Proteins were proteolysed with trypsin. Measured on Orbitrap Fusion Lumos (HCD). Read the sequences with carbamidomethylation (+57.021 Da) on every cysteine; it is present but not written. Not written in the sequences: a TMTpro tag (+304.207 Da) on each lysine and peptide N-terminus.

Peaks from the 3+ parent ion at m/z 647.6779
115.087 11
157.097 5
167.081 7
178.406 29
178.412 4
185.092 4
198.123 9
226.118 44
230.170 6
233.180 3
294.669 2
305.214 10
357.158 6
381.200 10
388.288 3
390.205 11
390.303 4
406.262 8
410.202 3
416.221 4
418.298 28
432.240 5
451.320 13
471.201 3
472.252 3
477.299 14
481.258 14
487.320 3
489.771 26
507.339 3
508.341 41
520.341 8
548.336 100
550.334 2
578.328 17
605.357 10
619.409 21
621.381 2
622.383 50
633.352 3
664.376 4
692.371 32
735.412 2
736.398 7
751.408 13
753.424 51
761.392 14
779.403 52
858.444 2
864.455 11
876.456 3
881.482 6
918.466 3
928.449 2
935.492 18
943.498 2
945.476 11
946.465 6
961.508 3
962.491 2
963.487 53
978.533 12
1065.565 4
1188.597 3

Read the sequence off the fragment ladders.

The precursor's neutral mass is 1940.012 Da, given m/z 647.6779 and charge 3+.

y-ion ladder, read starting at the C-terminus, from H2O plus a proton (19.018):
y1 451.320: +432.302 = K(+304.21)
y2 508.341: +57.021 = G
y3 622.383: +114.042 = N
y4 753.424: +131.041 = M
y5 881.482: +128.058 = Q
y6 978.533: +97.051 = P
y7 1065.565: +87.032 = S
Last y ion to whole peptide (MH+): 875.45 = an unassigned stretch

Take a proton (1.007) as the start and read the b series from the N-terminus:
b1 418.298: +417.291 = L/I with the terminal +304.21
b2 578.328: +160.030 = C(+57.02)
b3 692.371: +114.043 = N
b4 779.403: +87.032 = S
b5 876.456: +97.053 = P
b6 963.487: +87.031 = S
b8 1188.597: +225.110 = a gap that fits P + Q (order open)

The peptide LCNSPSPQMNGK is the match, with a theoretical mass of 1940.010 Da. Telling L from I takes more than these masses.

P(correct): 99%
Assignments: internal SP-28 (157.097), internal SP-18 (167.081), internal SP (185.092), internal PQ-28 (198.123), internal PQ (226.118), cleaved tag (305.214), internal PQM (357.158), a1 (390.303), internal PSPQ (410.202), b1 (418.298), y1 (451.320), internal PQMN (471.201), y6-17^2 (481.258), y6^2 (489.771), y2 (508.341), a2 (550.334), b2 (578.328), y3-17 (605.357), y3 (622.383), a3 (664.376), b3 (692.371), y4-18 (735.412), y4-17 (736.398), a4 (751.408), y4 (753.424), b4-18 (761.392), b4 (779.403), b5-18 (858.444), y5-17 (864.455), b5 (876.456), y5 (881.482), a6 (935.492), b6-18 (945.476), b6-17 (946.465), y6-17 (961.508), b6 (963.487), y6 (978.533), y7 (1065.565), b8 (1188.597)